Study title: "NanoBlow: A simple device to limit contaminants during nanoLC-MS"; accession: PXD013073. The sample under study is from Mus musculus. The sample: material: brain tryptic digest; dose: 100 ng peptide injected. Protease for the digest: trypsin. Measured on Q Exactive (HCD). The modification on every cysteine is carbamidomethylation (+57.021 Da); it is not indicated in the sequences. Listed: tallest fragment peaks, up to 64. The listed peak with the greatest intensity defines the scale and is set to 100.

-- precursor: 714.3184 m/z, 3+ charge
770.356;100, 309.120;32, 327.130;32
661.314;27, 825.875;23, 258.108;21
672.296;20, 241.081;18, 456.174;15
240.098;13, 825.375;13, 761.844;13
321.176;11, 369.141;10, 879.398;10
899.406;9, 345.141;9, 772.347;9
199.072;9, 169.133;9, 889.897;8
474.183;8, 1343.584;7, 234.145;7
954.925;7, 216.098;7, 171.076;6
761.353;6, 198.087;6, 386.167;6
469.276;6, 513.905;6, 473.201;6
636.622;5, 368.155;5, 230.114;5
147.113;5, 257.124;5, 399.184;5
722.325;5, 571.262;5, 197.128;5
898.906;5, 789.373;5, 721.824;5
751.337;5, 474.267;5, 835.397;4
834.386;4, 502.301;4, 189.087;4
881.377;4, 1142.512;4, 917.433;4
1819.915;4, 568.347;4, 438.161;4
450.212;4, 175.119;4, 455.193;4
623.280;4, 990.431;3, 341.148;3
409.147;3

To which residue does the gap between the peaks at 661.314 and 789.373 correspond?
The two peaks differ by 128.059; this matches glutamine (Q), residue mass 128.059.

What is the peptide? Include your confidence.
1) ESQEQPVSDSHQQPNESSK, probability 98%

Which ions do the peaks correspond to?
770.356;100 [y14^2], 309.120;32 [?], 327.130;32 [b3-H2O]
661.314;27 [y6], 825.875;23 [y15-NH3^2], 258.108;21 [int(QE)]
672.296;20 [y12^2], 241.081;18 [?], 456.174;15 [b4-H2O]
240.098;13 [int(QE-H2O)], 825.375;13 [y15-H2O^2], 761.844;13 [y14-NH3^2]
321.176;11 [y3], 369.141;10 [?], 879.398;10 [?]
899.406;9 [y16^2 iso1], 345.141;9 [b3], 772.347;9 [y7-NH3]
199.072;9 [b2-H2O], 169.133;9 [int(PV-CO)], 889.897;8 [y16-H2O^2]
474.183;8 [b4], 1343.584;7 [y12], 234.145;7 [y2]
954.925;7 [?], 216.098;7 [int(SQ)], 171.076;6 [?]
761.353;6 [y14-H2O^2], 198.087;6 [int(SQ-H2O)], 386.167;6 [int(QEQ)]
469.276;6 [?], 513.905;6 [?], 473.201;6 [int(SQEQ)]
636.622;5 [?], 368.155;5 [int(QEQ-H2O)], 230.114;5 [int(QE-CO)]
147.113;5 [y1], 257.124;5 [int(QQ)], 399.184;5 [?]
722.325;5 [y13^2 iso1], 571.262;5 [y10^2], 197.128;5 [int(PV)]
898.906;5 [y16^2], 789.373;5 [y7], 721.824;5 [y13^2]
751.337;5 [?], 474.267;5 [?], 835.397;4 [?]
834.386;4 [y15^2], 502.301;4 [?], 189.087;4 [a2]
881.377;4 [?], 1142.512;4 [?], 917.433;4 [y8]
1819.915;4 [?], 568.347;4 [?], 438.161;4 [?]
450.212;4 [?], 175.119;4 [?], 455.193;4 [?]
623.280;4 [int(PVSDSH)], 990.431;3 [?], 341.148;3 [int(PNE)]
409.147;3 [?]

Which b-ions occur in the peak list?
b3 and b4.

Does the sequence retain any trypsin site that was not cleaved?
None.

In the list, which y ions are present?
y1, y2, y3, y6, y7, y8, y10, y12, y13, y14, y15 and y16.